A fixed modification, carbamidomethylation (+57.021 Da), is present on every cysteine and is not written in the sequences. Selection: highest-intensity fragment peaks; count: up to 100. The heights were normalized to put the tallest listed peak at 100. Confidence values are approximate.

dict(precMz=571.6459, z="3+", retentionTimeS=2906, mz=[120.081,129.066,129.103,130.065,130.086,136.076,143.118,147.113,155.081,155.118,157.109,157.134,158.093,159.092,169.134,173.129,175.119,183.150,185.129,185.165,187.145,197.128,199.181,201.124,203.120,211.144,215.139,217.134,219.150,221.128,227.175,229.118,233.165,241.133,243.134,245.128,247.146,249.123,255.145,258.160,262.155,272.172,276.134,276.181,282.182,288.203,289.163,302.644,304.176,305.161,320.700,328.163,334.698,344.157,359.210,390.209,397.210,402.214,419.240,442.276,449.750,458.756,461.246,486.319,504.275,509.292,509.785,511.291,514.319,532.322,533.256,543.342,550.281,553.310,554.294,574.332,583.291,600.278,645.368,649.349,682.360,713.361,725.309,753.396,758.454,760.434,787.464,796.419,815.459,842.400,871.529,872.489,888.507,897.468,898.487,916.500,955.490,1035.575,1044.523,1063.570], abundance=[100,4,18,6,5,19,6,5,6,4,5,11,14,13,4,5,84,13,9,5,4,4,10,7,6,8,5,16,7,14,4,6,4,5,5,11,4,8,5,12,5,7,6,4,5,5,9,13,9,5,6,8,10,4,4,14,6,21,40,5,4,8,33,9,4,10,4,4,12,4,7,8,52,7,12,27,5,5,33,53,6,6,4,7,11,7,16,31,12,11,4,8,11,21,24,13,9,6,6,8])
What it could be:
* WVGGAEIELIAIATGGR - 90%
Modified residues: none; Mass error: -5.7 ppm; Explained intensity: 25%; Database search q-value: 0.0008; Source protein: T-complex protein 1 subunit epsilon (EmuJ_000717700, A0A068Y534); Protein positions: 327-343; Measured neutral mass: 1711.916 Da
Fragment assignments: 157.109: y1-H2O | 158.093: y1-NH3 | 159.092: W immonium | 175.119: y1 | 258.160: a2 | 289.163: y3 | 390.209: y4 | 461.246: y5 | 574.332: y6 | 600.278: b6 | 645.368: y7 | 713.361: b7 | 758.454: y8 | 842.400: b8 | 871.529: y9 | 955.490: b9
Likely interfering peptide: RFPLGPFTFVMPFR [z=3] - 304.176: b2 | 419.240: y3 | 550.281: y4 | 649.349: y5 | 796.419: y6 | 815.459: b7 | 897.468: y7 | 916.500: b8 | 1063.570: b9

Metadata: Source species: Echinococcus multilocularis. Conditions of this sample: material: metacestode vesicle tissue; method: nanoLC C18, Q Exactive, data-dependent label-free. Digestion protease: trypsin. Precursor fragmentation: HCD.